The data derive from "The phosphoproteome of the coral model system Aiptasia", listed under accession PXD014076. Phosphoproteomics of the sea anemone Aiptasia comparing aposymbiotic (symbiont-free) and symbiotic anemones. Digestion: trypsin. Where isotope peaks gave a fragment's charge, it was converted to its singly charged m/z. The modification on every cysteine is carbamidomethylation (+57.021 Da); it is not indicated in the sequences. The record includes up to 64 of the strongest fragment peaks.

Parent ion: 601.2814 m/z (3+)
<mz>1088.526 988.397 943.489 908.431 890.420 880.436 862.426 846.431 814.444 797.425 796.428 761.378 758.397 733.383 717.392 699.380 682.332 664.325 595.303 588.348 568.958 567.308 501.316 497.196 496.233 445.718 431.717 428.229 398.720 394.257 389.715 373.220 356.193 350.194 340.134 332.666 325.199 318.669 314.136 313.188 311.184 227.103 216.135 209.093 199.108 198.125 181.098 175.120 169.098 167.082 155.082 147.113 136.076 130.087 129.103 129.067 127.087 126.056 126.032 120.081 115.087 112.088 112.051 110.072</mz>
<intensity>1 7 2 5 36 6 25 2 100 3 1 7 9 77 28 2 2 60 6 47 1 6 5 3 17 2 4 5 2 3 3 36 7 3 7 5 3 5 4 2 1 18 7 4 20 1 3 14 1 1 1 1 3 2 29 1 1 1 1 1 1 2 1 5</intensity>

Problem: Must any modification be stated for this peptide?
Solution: Yes, cyclisation to pyroglutamate on the N-terminus and phosphorylation on S6.

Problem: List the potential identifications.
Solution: [Gln->pyro-Glu]-QPMRVS[Phospho]PEPESKPTR 99%

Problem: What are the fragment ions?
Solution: y7 = 814.444; b6-H3PO4 = 664.325; y5 = 588.348; b8-H3PO4 = 890.420; y3 = 373.220; y6 = 717.392; int PT = 199.108; int PE = 227.103; b4 = 496.233; y1 = 175.120; b7-H3PO4 = 761.378; int SK = 216.135; b8 = 988.397; y3-NH3 = 356.193; b3 = 340.134; b5 = 595.303; a5 = 567.308; y4 = 501.316; b6-H3PO4^2 = 332.666; int PES = 314.136; b2 = 209.093; a2 = 181.098; y7-NH3 = 797.425; y6-H2O^2 = 350.194; y6-H2O = 699.380; int SKP = 313.188; imm(R-NH3) = 112.088; b8-H3PO4^2 = 445.718; y8 = 943.489; y7-H2O^2 = 398.720; int SK-H2O = 198.125; y7-H2O = 796.428

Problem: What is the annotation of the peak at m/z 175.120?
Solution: The annotation at m/z 175.120 is y1, which stands for the last residue (R), charge 1+.